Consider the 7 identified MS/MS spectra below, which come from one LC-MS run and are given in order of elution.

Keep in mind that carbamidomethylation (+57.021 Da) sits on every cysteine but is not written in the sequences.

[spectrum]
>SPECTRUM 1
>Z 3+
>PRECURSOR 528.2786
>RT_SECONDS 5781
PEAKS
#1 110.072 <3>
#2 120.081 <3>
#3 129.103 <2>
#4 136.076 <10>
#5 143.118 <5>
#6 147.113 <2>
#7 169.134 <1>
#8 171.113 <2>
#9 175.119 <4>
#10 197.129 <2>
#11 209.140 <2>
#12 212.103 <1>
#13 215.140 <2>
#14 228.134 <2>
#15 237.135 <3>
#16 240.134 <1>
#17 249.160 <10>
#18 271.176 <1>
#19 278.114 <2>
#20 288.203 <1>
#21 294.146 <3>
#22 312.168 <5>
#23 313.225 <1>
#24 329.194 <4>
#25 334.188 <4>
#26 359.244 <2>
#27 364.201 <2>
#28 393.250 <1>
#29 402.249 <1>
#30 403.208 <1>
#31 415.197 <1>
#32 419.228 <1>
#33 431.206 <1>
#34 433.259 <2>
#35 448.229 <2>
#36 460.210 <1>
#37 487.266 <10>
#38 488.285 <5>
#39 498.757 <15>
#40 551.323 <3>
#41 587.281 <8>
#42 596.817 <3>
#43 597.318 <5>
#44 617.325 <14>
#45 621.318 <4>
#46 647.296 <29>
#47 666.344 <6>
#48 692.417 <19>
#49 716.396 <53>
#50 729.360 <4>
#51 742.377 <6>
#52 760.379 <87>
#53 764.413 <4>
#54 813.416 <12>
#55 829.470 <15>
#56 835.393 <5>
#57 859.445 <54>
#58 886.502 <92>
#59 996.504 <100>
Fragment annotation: 175.119 is y1, 329.194 is y3, 487.266 is y5, 647.296 is y6, 760.379 is y7, 859.445 is y8, 996.504 is y9, 498.757 is y9(2+), 596.817 is y11(2+), 312.168 is y3-17, 249.160 is a2, 169.134 is int. PV-28, 197.129 is int. PV, 209.140 is int. VH-28, 212.103 is int. NP, 237.135 is int. VH, 278.114 is int. YN, 334.188 is int. PVH, 433.259 is int. PVHV, 448.229 is int. NPVH, 110.072 is imm. H, 136.076 is imm. Y
Sequence: LYNPVHVLCGTPGR
Conf.: 99%
Chemical formula: C70H111N21O19S
Cleavages seen: 8 of 13
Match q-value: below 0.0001
Species: Toxoplasma gondii
Order not fixed by the main ion series: L1-N3, P4-V5, G10-T11, P12-G13

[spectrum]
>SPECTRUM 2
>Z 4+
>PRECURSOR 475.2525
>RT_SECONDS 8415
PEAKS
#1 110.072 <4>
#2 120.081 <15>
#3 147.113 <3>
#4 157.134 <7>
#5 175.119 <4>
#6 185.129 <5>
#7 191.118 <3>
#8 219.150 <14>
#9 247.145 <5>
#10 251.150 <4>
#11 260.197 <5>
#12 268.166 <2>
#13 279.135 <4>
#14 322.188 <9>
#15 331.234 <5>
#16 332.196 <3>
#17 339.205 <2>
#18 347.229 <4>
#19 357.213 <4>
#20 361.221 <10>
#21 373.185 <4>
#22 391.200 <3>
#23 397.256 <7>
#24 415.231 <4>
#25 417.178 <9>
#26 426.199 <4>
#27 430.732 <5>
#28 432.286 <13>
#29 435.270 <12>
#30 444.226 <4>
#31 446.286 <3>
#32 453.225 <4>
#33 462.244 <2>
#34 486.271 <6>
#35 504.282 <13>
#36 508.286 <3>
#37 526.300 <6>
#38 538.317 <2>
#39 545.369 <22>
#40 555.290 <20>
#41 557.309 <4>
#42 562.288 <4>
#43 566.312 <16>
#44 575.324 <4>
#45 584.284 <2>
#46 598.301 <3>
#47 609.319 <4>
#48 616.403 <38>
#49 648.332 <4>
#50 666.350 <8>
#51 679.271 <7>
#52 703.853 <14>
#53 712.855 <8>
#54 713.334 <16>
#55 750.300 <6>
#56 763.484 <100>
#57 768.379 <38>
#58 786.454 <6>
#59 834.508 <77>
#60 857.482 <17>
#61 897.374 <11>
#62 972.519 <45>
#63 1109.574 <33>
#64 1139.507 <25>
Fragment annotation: 147.113 is y1, 260.197 is y2, 397.256 is y3, 526.300 is y4, 786.454 is y6, 857.482 is y7, 972.519 is y8, 1109.574 is y9, 555.290 is y9(2+), 648.332 is y11(2+), 712.855 is y12(2+), 247.145 is b2, 508.286 is y4-18, 703.853 is y12-18(2+), 768.379 is y13-17(2+), 219.150 is a2, 110.072 is imm. H, 120.081 is imm. F
Sequence: VFVQESVHDAFLEHLK
Conf.: 99%
Chemical formula: C88H132N22O25
Cleavages seen: 11 of 15
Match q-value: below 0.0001
Order not fixed by the main ion series: V1-F2, V3-Q4, S6-V7, F11-L12
Looks chimeric with: IAFAITAIK (2+, m/z 474.30): 185.129 is b2, 331.234 is y3, 332.196 is b3, 545.369 is y5, 616.403 is y6, 834.508 is y8

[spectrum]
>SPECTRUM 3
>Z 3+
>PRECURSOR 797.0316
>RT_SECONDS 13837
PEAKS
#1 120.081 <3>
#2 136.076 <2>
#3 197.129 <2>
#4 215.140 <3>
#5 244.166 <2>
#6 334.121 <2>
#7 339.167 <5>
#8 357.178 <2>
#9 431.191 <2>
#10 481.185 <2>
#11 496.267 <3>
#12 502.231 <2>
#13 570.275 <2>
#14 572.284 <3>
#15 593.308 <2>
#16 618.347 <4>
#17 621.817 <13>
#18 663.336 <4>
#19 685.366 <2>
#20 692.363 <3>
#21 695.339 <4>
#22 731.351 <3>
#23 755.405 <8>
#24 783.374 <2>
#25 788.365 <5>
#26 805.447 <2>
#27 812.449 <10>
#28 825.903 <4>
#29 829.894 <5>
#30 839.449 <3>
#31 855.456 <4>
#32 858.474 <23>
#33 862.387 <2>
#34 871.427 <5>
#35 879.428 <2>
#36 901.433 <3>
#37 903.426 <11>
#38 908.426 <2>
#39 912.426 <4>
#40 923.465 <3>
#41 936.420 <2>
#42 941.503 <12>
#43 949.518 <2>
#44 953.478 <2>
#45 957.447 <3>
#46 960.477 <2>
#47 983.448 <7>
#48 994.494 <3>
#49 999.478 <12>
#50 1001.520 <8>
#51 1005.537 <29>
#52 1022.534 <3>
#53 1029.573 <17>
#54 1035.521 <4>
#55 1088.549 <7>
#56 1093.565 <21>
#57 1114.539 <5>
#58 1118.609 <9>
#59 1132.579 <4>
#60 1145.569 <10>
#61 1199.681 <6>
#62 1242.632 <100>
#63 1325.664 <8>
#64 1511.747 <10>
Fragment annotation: 244.166 is y2, 812.449 is y6, 1088.549 is y8, 1145.569 is y9, 1242.632 is y10, 621.817 is y10(2+), 695.339 is y11(2+), 788.365 is y12(2+), 357.178 is b3, 923.465 is y7-18, 1325.664 is y11-64, 663.336 is y11-64(2+), 1511.747 is y12-64, 339.167 is b3-18, 502.231 is b4-18, 215.140 is a2, 431.191 is int. PGFE, 120.081 is imm. F, 136.076 is imm. Y
Sequence: ELNYFM[Oxidation]WM[Oxidation]PGFEWRPEPK
Conf.: 90%
Chemical formula: C113H153N25O29S2
Cleavages seen: 8 of 17
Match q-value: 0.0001
Species: Toxoplasma gondii
Order not fixed by the main ion series: E1-N3, Y4-M6, F11-E12, W13-E16, P17-K18

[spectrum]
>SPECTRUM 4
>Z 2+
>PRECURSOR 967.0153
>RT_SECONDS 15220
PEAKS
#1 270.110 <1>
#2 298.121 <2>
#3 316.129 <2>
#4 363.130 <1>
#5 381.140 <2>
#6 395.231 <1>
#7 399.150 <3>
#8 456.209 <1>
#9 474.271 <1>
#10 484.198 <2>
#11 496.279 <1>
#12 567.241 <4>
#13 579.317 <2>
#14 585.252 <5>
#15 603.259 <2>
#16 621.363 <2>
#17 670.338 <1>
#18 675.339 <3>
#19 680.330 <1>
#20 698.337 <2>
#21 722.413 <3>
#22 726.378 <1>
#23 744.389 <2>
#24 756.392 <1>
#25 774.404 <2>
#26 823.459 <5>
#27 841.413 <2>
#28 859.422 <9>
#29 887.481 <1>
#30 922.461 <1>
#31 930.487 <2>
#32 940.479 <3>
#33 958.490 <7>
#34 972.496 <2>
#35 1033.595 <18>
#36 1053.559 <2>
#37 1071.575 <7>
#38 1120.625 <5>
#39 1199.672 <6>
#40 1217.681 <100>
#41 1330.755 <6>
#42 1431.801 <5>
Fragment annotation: 621.363 is y5, 722.413 is y6, 823.459 is y7, 1033.595 is y9, 1120.625 is y10, 1217.681 is y11, 1330.755 is y12, 1431.801 is y13, 603.259 is b6, 1199.672 is y11-18, 484.198 is b5-18, 585.252 is b6-18, 698.337 is b7-18, 958.490 is prec-17(2+), 395.231 is int. IPSP, 496.279 is int. PSPLT, 675.339 is int. PLTTFD
Sequence: SVEGETIPSPLTTFDVLK
Conf.: 90%
Chemical formula: C87H141N19O30
Cleavages seen: 8 of 17
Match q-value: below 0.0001
Species: Toxoplasma gondii
Order not fixed by the main ion series: S1-E5, P10-L11, F14-K18

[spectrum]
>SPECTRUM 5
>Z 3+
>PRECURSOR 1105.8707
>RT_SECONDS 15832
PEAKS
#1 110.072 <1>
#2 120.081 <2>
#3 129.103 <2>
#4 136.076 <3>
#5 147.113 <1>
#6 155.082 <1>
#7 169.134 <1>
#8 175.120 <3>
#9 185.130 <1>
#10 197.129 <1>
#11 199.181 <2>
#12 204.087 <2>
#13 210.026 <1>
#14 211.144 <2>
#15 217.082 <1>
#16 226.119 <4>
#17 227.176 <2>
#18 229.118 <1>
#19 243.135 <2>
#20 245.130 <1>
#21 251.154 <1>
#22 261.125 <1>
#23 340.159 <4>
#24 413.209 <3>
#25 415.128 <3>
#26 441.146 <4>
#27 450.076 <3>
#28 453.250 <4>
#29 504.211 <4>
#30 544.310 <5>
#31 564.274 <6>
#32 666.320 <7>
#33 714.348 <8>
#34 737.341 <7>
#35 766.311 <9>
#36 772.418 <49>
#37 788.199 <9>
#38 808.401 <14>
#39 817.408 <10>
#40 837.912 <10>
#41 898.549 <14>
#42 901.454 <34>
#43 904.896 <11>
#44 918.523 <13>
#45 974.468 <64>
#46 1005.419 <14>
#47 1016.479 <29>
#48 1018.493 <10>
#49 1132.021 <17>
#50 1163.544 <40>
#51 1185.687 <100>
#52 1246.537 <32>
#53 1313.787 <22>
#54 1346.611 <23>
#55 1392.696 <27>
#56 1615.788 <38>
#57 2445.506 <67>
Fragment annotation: 175.120 is y1, 772.418 is y7, 901.454 is y8, 1016.479 is y9, 1163.544 is y10, 1615.788 is y14, 808.401 is y14(2+), 185.130 is b2, 504.211 is b5, 714.348 is b7, 1246.537 is b12, 340.159 is int. PQN, 120.081 is imm. F
Sequence: LADGM[Oxidation]PLSDNSEVLLEPQNLFDEPACAVVR
Conf.: 90%
Chemical formula: C142H227N37O50S2
Cleavages seen: 10 of 29
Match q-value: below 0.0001
Species: Toxoplasma gondii
Order not fixed by the main ion series: L1-A2, D3-M5, P6-L7, S8-E12, V13-E16, P17-L20, P24-V29

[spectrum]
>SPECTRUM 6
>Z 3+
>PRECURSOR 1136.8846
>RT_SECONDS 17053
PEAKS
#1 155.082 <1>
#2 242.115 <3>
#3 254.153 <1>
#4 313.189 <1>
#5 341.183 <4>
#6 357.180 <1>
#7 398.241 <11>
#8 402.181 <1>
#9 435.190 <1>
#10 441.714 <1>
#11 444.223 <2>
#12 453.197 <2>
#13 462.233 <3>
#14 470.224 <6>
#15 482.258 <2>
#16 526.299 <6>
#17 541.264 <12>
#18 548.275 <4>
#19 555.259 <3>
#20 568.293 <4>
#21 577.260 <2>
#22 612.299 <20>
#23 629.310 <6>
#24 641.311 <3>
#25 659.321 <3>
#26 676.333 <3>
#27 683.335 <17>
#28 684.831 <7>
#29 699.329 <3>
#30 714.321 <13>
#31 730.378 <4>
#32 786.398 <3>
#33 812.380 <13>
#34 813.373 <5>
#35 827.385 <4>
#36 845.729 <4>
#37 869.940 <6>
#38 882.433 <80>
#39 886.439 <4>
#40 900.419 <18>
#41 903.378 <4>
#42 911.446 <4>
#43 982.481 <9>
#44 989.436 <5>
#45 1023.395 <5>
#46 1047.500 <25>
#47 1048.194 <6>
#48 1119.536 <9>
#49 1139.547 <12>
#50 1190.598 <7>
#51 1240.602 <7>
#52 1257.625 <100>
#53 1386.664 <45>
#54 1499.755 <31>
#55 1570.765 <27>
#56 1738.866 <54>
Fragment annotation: 462.233 is y4, 577.260 is y5, 714.321 is y6, 813.373 is y7, 900.419 is y8, 1047.500 is y9, 1257.625 is y11, 629.310 is y11(2+), 1386.664 is y12, 1499.755 is y13, 1570.765 is y14, 1738.866 is y16, 869.940 is y16(2+), 453.197 is b4, 444.223 is y4-18, 441.714 is y8-18(2+), 1240.602 is y11-17, 684.831 is y12-18(2+), 435.190 is b4-18, 548.275 is b5-18, 676.333 is b6-18, 1119.536 is b10-18, 402.181 is int. LQC, 482.258 is int. PAAIE
Sequence: TTYSLQCLGLLGESM[Oxidation]PAAIEPLFSVHDESAR
Conf.: 90%
Chemical formula: C148H234N38O50S2
Cleavages seen: 12 of 30
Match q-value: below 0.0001
Species: Toxoplasma gondii
Order not fixed by the main ion series: T1-S4, L5-M15, P16-A17, P21-L22, E28-R31

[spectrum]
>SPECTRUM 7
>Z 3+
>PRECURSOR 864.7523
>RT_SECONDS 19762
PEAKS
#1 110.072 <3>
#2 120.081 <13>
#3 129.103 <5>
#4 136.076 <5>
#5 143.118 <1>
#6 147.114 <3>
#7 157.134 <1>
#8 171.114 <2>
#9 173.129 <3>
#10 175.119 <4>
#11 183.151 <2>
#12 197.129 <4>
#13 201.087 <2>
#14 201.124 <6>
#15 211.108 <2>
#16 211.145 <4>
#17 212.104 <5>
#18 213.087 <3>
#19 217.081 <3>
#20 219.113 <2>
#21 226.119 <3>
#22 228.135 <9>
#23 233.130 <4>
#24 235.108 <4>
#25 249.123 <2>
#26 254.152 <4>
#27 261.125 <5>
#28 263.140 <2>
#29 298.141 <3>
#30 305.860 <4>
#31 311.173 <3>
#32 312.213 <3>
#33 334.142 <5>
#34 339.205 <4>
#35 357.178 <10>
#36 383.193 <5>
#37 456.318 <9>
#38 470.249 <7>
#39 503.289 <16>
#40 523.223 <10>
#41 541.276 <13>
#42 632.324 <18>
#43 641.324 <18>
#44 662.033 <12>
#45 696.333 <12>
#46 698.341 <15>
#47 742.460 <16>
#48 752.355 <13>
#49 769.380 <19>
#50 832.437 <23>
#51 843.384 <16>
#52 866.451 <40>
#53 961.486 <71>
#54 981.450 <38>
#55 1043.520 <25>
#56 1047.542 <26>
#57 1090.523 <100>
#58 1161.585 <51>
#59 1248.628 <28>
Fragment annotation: 147.114 is y1, 503.289 is y4, 632.324 is y5, 832.437 is y7, 961.486 is y8, 1090.523 is y9, 1161.585 is y10, 228.135 is b2, 357.178 is b3, 641.324 is b6, 698.341 is b7, 769.380 is b8, 129.103 is y1-18, 211.108 is b2-17, 752.355 is b8-17, 981.450 is b10-18, 143.118 is int. VA-28, 171.114 is int. VA, 173.129 is int. TV-28, 201.087 is int. AE, 201.124 is int. TV, 219.113 is int. FA, 334.142 is int. ADF, 120.081 is imm. F
Sequence: VQEVNAGAETVADFAEETVENLEK
Conf.: 99%
Chemical formula: C110H174N28O44
Cleavages seen: 12 of 23
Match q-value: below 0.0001
Order not fixed by the main ion series: V1-Q2, V4-A6, E9-F14, T18-V19, N21-E23

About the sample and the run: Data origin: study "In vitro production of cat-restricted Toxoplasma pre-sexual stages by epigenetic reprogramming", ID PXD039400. The study covers Homo sapiens and Toxoplasma gondii RH. Sample details: strain: RH AP2XII-1 mAID / AP2XI-2 mAID; material: infected human foreskin fibroblast cells; genotype: AP2XII-1 and AP2XI-2 conditional double knockdown (auxin-inducible degron); treatment: indole-3-acetic acid (AP2 depletion); time: 48 h; medium: DMEM with 10% fetal bovine serum. Protein digestion was performed with trypsin. The instrument in this experiment was Q Exactive HF.